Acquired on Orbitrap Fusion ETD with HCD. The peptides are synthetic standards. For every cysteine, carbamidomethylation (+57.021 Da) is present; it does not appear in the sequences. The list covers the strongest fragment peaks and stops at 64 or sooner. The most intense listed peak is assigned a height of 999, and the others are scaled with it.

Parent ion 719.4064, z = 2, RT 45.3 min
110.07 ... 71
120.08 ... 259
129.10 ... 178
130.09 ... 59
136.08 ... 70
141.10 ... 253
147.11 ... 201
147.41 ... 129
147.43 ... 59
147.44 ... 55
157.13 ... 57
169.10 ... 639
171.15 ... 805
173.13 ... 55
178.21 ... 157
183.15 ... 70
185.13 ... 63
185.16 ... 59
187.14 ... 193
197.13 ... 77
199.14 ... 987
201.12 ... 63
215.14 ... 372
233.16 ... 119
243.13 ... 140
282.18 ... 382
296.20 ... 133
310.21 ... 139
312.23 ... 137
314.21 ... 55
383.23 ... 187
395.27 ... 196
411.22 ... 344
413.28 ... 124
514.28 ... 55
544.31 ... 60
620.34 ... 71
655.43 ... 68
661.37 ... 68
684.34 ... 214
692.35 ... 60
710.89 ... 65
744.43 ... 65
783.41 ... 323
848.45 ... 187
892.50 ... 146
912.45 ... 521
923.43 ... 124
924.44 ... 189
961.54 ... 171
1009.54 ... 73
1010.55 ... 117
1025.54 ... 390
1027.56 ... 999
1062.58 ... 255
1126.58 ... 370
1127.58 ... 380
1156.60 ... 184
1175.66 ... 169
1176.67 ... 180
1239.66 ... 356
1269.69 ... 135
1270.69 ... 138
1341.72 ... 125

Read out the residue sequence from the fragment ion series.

The neutral mass is 1436.798 Da for the 2+ precursor at m/z 719.4064.

y series, reading in from the C-terminus, initial value water plus a proton (19.018):
y1 147.11: +128.09 = K
y ion 684.34: +537.23 = a gap, not read here
y ion 783.41: +99.07 = V
y ion 912.45: +129.04 = E
y ion 1025.54: +113.09 = L/I
y ion 1126.58: +101.04 = T
y ion 1239.66: +113.08 = L/I
Beyond the last y ion, up to the whole peptide (MH+): 198.15 = maybe V + V

b ladder from the N-terminus, baseline proton = 1.007:
b2 199.14: +198.13 = maybe V + V
b3 312.23: +113.09 = L/I
b4 413.28: +101.05 = T

Putting the steps together: <198.13>LTLEV<537.23>K. This is not a full sequence. Mass does not tell L from I, so L stands for either.

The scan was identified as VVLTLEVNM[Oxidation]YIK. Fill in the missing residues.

198.13 Da is VV, whose residues add up to 198.137.
537.23 Da is NM[Oxidation]YI, whose residues add up to 537.226.
The whole peptide comes to 1436.795 Da, against 1436.798 measured.

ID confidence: 99%
Identified fragments: y1-H2O (129.10) | y1-NH3 (130.09) | Y immonium (136.08) | y1 (147.11) | a2 (171.15) | b2 (199.14) | int. VLT-H2O (296.20) | b3 (312.23) | int. VLT (314.21) | b4-H2O (395.27) | b4 (413.28) | y10²⁺ (620.34) | y11-NH3²⁺ (661.37) | y5 (684.34) | prec-NH3²⁺ (710.89) | y6 (783.41) | y7-CH4SO (848.45) | y7 (912.45) | y8-CH4SO (961.54) | y8 (1025.54) | y9-CH4SO (1062.58) | y9 (1126.58) | y9 iso1 (1127.58) | y10-CH4SO (1175.66) | y10-CH4SO iso1 (1176.67) | y10 (1239.66)